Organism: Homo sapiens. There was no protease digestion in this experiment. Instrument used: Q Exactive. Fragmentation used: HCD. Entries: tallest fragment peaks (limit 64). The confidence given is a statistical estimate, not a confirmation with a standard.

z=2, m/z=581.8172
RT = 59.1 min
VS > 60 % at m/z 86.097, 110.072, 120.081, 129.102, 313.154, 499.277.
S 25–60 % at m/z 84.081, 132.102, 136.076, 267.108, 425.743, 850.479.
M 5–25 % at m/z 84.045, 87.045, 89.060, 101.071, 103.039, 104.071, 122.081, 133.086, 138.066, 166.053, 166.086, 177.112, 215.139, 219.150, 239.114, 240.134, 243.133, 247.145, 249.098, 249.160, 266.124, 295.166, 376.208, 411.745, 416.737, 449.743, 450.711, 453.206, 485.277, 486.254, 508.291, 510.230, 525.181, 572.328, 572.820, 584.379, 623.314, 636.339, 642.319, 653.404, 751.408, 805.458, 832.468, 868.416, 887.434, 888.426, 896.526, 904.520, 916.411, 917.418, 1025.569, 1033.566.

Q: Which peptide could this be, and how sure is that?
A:
* HEKDIKVFF: 99%

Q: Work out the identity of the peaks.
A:
- y1+, 166.09
- y2+, 313.15
- y5+, 653.40
- y7+, 896.53
- y8+, 1025.57
- b2+, 267.11
- b4+, 510.23
- b5+, 623.31
- b6+, 751.41
- b6++, 376.21
- b7+, 850.48
- b7++, 425.74
- b8++, 499.28
- b2-H2O+, 249.10
- b7-H2O+, 832.47
- b7-H2O++, 416.74
- a2+, 239.11
- internal-VF-CO, 219.15
- internal-VF, 247.15
- internal-EKDI, 486.25
- Imm-E-H2O, 84.05
- Imm-K-NH3, 84.08
- Imm-L/I, 86.10
- Imm-H, 110.07
- Imm-F, 120.08

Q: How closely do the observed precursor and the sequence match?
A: Theoretical m/z = 581.8164, thus error = +1.4 ppm.

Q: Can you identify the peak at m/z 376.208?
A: m/z 376.208 is identified as b6++, representing the first 6 residues (HEKDIK), charge 2+.

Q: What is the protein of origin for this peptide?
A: Procollagen-lysine,2-oxoglutarate 5-dioxygenase 2 (PLOD2, O00469), residues 339 to 347.

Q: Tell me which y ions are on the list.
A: y1, y2, y5, y7 and y8.